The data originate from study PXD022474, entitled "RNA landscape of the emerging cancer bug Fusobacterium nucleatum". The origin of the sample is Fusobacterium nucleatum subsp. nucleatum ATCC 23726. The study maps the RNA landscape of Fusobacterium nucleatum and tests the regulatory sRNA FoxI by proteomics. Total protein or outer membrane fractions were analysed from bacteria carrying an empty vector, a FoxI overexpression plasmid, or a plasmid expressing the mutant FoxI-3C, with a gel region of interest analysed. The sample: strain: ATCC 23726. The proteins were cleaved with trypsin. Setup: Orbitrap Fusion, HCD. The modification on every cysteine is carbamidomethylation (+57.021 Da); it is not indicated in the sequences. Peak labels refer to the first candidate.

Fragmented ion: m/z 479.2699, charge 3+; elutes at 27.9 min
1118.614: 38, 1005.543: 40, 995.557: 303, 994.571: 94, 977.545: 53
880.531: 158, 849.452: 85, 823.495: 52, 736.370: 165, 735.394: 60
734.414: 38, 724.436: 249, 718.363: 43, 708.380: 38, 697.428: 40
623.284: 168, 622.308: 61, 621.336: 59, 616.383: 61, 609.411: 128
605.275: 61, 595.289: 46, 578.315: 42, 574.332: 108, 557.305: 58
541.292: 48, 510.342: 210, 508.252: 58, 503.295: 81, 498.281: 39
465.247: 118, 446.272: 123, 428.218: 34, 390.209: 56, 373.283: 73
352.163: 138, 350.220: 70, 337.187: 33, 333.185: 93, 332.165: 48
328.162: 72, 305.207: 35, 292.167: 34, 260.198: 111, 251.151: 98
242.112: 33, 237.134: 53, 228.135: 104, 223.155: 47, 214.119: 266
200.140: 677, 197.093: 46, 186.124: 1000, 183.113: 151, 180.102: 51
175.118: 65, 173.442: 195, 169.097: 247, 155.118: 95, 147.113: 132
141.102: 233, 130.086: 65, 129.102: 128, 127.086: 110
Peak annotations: 186.12 -> a2 | 200.14 -> internal-NI-CO | 995.56 -> y9 | 214.12 -> b2 | 724.44 -> y6 | 510.34 -> y4 | 880.53 -> y8 | 352.16 -> internal-DVH | 147.11 -> y1 | 609.41 -> y5 | 129.10 -> y1-H2O | 465.25 -> internal-DVHI | 260.20 -> y2 | 228.14 -> internal-NI | 251.15 -> internal-HI | 373.28 -> y3 | 328.16 -> b3 | 350.22 -> internal-VHI | 130.09 -> y1-NH3 | 237.13 -> internal-VH | 977.55 -> y9-H2O | 823.50 -> y7 | 223.16 -> internal-HI-CO | 197.09 -> b2-NH3 | 595.29 -> b6-H2O | 498.28 -> y9++ | 305.21 -> y5++
Putative peptide: NVNIDGVDVHILK
Match probability: 0.99
Mods: none
Calculated monoisotopic mass: 1434.7831 Da
Intensity explained: 59%
Bond coverage: 11 of 12
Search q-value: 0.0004
Species: Fusobacterium nucleatum
Precursor neutral mass: 1434.788 Da